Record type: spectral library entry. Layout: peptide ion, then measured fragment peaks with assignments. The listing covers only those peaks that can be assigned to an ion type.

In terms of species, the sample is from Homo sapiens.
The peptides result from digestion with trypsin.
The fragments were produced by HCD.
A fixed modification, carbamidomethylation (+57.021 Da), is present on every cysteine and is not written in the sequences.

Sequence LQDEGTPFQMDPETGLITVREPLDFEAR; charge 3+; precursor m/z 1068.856
#1 972.013[100] y17^2
#2 1281.141[41] y22^2
#3 522.267[21] y4
#4 246.157[11] y2
#5 242.150[10] b2
#6 1095.045[9] y19^2
#7 619.258[7] PFQMD internal
#8 175.119[7] y1
#9 1029.515[7] y18^2
#10 858.965[7] y15^2
#11 1159.078[6] y20^2
#12 373.184[5] PFQ internal
#13 1150.575[5] y20-NH3^2
#14 1232.597[5] y21^2
#15 847.431[5] y7
#16 120.080[4] imm. F
#17 244.093[4] QD internal
#18 217.133[4] PF-CO internal
#19 357.179[4] b3
#20 245.128[4] PF internal
#21 666.849[3] y11^2
Estimated confidence: 99%

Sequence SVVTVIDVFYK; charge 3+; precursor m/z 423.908
#1 187.108[100] b2
#2 369.211[70] b4-H2O
#3 310.176[69] y2
#4 159.112[65] a2
#5 120.081[63] imm. F
#6 147.113[47] y1
#7 671.340[39] y5
#8 457.244[35] y3
#9 201.123[30] VT internal
#10 136.076[30] imm. Y
#11 387.223[25] b4
#12 129.103[25] y1-H2O
#13 556.314[25] y4
#14 130.087[23] y1-NH3
#15 215.103[22] DV internal
#16 173.128[18] VT-CO internal
#17 183.114[17] VT-H2O internal
#18 286.174[16] b3
#19 292.164[13] y2-H2O
Estimated confidence: 99%